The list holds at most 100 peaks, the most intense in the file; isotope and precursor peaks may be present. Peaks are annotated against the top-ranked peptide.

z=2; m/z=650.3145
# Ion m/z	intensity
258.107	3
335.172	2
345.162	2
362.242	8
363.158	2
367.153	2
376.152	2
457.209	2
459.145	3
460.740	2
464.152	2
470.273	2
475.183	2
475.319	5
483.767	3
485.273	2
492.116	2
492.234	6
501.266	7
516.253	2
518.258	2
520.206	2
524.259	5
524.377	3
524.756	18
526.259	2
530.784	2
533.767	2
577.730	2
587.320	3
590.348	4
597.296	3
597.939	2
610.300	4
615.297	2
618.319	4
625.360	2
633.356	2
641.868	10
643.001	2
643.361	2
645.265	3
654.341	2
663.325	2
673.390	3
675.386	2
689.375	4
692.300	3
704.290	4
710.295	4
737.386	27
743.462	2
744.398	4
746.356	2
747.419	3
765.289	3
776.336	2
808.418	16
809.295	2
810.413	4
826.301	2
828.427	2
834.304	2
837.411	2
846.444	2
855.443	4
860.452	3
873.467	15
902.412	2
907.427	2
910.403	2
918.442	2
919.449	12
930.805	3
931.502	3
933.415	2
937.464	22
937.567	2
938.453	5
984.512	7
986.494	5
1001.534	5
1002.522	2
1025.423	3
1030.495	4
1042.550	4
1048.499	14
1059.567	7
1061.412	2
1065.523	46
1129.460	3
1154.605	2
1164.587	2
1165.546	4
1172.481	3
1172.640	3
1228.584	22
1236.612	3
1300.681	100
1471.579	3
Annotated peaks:
362.242 y3
475.319 y4
590.348 y5
737.386 y6
808.418 y7
937.464 y8
1065.523 y9
1228.584 y10
1025.423 b9
673.390 y6-CH4SO
873.467 y8-CH4SO
919.449 y8-H2O
1048.499 y9-NH3
524.259 y9-H2O^2
524.756 y9-NH3^2
1164.587 y10-CH4SO
475.183 b4-NH3
335.172 a3
618.319 prec-CH4SO^2
376.152 int M[+15.9949]DI
Best candidate: AYQEAM[+15.9949]DISKK (confident, 99%)
Molecular formula: C55H90N14O20S; Backbone bonds with an ion: 9 of 10; From protein: 14-3-3 protein sigma (SFN, P31947); Location: 150-160; Taxon: Homo sapiens; Cleavage: one end was not made by the enzyme

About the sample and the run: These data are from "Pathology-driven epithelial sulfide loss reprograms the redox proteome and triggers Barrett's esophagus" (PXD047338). The sample derives from Homo sapiens. Cleaved with trypsin. Instrument = timsTOF Pro 2.